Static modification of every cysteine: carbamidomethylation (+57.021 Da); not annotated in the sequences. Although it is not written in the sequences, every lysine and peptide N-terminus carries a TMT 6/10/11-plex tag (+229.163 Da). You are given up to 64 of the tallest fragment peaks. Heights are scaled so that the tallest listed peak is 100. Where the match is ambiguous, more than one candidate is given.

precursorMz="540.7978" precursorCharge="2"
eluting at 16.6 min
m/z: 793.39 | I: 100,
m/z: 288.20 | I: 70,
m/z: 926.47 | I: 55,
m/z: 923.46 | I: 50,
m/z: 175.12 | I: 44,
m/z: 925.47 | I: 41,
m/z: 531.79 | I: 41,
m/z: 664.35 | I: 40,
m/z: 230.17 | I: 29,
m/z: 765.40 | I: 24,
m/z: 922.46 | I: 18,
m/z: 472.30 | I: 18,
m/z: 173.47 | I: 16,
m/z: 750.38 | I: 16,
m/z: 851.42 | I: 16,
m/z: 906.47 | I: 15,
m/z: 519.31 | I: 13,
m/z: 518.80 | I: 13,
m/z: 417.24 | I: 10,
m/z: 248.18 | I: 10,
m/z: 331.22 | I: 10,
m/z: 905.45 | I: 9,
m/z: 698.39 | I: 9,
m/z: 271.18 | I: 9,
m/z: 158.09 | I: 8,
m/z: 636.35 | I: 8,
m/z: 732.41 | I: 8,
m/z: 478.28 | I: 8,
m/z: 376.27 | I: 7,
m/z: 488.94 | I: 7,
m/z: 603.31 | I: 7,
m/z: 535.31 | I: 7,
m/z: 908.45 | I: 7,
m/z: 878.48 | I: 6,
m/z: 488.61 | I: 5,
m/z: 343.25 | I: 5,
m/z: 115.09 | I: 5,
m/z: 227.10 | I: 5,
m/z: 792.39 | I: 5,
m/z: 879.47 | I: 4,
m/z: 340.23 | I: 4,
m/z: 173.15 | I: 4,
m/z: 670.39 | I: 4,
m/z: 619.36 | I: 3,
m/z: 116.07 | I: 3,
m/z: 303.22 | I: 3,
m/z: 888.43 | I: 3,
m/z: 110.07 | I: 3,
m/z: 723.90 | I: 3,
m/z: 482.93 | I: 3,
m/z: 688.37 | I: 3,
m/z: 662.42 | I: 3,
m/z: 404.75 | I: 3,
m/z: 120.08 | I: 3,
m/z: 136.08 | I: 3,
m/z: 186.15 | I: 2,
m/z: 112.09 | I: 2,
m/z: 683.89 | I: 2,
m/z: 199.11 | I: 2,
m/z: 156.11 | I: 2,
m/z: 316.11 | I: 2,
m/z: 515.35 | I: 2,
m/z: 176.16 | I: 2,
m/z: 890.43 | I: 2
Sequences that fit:
#1 TFGEEIR (prob. 99%)
PTMs: only the fixed ones; Molecular formula: C45[13C]4H78N11[15N]O15; Monoisotopic mass: 1079.5814 Da; Matched intensity: 55%; Backbone bonds with an ion: 6 of 6; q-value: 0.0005; Source protein: Reductase-like protein (CTHT_0051580, G0SDF3); Species: Chaetomium thermophilum; Measured neutral mass: 1079.581 Da
Fragment matches: 112.09 R-NH3 immonium | 120.08 F immonium | 158.09 y1-NH3+ | 175.12 y1+ | 230.17 intact tag | 271.18 y2-NH3+ | 288.20 y2+ | 303.22 a1+ | 316.11 internal-GEE | 331.22 b1+ | 417.24 y3+ | 478.28 b2+ | 531.79 parent-H2O++ | 535.31 b3+ | 603.31 y5+ | 636.35 a4+ | 664.35 b4+ | 750.38 y6+ | 765.40 a5+ | 793.39 b5+ | 878.48 a6+ | 906.47 b6+

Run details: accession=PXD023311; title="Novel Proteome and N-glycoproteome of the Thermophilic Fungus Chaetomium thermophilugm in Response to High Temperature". Species of origin: Thermochaetoides thermophila. Recorded for this sample: strain: CGMCC 3.17990; material: mycelium; medium: CCM medium; time: 3 days growth; temperature: 30, 50 and 55 °C mixed in one TMT set; fraction: 8. Digestion enzyme: trypsin. The measurements used Q Exactive Plus as the mass spectrometer and HCD for fragmentation.